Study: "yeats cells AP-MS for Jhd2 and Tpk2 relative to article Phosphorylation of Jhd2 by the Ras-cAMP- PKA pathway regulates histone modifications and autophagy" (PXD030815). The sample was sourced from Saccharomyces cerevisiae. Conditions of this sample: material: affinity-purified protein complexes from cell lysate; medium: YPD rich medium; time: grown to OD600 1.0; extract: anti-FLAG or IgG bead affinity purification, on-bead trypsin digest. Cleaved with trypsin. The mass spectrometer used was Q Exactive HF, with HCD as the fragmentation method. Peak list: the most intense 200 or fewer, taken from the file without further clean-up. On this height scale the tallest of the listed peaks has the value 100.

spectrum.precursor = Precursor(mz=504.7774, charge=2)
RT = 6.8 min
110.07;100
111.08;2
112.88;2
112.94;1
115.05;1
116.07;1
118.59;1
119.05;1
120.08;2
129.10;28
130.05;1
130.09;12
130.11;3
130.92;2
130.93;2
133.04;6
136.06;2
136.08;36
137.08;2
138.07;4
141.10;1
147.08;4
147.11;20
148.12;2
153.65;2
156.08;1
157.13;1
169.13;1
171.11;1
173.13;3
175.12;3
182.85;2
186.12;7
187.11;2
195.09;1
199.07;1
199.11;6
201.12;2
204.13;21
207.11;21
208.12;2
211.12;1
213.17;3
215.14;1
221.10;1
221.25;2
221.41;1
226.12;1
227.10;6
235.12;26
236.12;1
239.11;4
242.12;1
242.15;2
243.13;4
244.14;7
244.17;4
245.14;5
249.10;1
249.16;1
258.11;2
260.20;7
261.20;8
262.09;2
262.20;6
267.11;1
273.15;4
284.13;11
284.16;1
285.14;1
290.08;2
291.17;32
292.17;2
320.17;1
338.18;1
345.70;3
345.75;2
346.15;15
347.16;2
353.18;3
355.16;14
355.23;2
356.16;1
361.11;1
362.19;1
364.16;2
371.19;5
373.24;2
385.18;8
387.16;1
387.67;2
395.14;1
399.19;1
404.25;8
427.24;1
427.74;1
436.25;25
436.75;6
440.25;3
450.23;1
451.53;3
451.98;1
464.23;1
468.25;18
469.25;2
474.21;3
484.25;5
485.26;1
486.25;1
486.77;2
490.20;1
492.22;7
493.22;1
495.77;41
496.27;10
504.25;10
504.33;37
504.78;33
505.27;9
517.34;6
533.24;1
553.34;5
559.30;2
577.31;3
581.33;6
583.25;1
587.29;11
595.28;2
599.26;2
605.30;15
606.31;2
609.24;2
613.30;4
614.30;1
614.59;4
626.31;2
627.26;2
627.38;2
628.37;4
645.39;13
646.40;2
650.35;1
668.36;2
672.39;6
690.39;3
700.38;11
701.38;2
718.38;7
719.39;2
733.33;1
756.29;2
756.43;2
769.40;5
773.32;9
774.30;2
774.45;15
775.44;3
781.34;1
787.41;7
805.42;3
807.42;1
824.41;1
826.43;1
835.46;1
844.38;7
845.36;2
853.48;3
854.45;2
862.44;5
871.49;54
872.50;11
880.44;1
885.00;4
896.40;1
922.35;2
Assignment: HPEQLISGK
ID confidence: firm, 99%
Close rivals: none
Mass error: +0.3 ppm | Explained intensity: 65% | Cleavages seen: 8 of 8 | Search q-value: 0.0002 | From protein: Tubulin alpha-1 chain (TUB1, P09733)
Ion assignments:
110.07	Imm-H
871.49	y8
495.77	precursor-18(2+)
504.78	precursor(2+)
291.17	y3
129.10	y1-18
235.12	b2
436.25	y8(2+)
204.13	y2
147.11	y1
468.25	PEQL internal
774.45	y7
605.30	b5
346.15	b3-18
355.16	PEQ internal
645.39	y6
130.09	y1-17
700.38	b6-18
872.50	y8 13C
587.29	b5-18
496.27	precursor-18(2+) 13C
404.25	y4
186.12	y2-18
787.41	b7-18
492.22	b4
718.38	b6
436.75	y8(2+) 13C
581.33	PEQLI internal
517.34	y5
227.10	PE internal
199.11	PE-28 internal
371.19	EQL internal
862.44	b8
628.37	y6-17
273.15	y3-18
474.21	b4-18
690.39	a6
577.31	a5
173.13	IS-28 internal
805.42	b7
130.11	y1-18 13C
853.48	y8-18
353.18	EQL-18 internal
606.31	b5 13C
756.43	y7-18
646.40	y6 13C
668.36	PEQLIS internal
111.08	Imm-H 13C
258.11	EQ internal
201.12	IS internal
854.45	y8-17
148.12	y1 13C
347.16	b3-18 13C
187.11	y2-17
627.38	y6-18
469.25	PEQL internal 13C
292.17	y3 13C
242.15	QL internal
701.38	b6-18 13C
719.39	b6 13C
364.16	b3
355.23	QLI internal
427.24	y8-18(2+)
356.16	PEQ internal 13C
236.12	b2 13C
427.74	y8-17(2+)
464.23	a4
493.22	b4 13C